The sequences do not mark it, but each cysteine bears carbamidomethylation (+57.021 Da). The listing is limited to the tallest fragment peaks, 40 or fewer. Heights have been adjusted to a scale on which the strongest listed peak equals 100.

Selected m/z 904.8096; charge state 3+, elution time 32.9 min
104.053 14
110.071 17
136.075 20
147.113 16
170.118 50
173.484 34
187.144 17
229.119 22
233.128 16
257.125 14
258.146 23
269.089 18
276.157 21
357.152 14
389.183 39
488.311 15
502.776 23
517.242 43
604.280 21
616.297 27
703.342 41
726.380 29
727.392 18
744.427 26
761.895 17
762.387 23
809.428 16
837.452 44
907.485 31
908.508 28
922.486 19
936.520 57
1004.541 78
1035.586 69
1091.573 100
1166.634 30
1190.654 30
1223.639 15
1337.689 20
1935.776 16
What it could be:
  IDSK(+86.04)LGHVVMGNNAVSPYQQVIEK [0.90]
Modifications: hydroxyisobutyrylation on K4; Chemical formula: C119H194N32O38S; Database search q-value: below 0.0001; From protein: Eukaryotic translation initiation factor 3 subunit E (Eif3e, P60229); Measured neutral mass: 2711.407 Da; Order not fixed by the main ion series: I1-D2, S3-H7, V21-I22
Assignments:
1091.573  y_9
1004.541  y_8
1035.586  b_9
936.520  b_8
837.452  b_7
517.242  int(PYQQ)
389.183  int(PYQ)
907.485  y_7
1166.634  b_10
1190.654  y_10
726.380  b_13²⁺
744.427  y_6
502.776  y_8²⁺
258.146  y_2-H2O
229.119  b_2
276.157  y_2
136.075  Imm-Y
1337.689  b_12
727.392  y_6-NH3
110.071  Imm-H
761.895  b_14²⁺
147.113  y_1
488.311  y_4
1223.639  b_11
104.053  Imm-M
357.152  int(GNNA)
257.125  int(QQ)

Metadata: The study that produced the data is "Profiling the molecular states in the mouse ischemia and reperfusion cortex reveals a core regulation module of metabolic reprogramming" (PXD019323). Taxonomy: Mus musculus. Digestion protease: trypsin. The spectra come from Q Exactive Plus, and fragmentation was by HCD.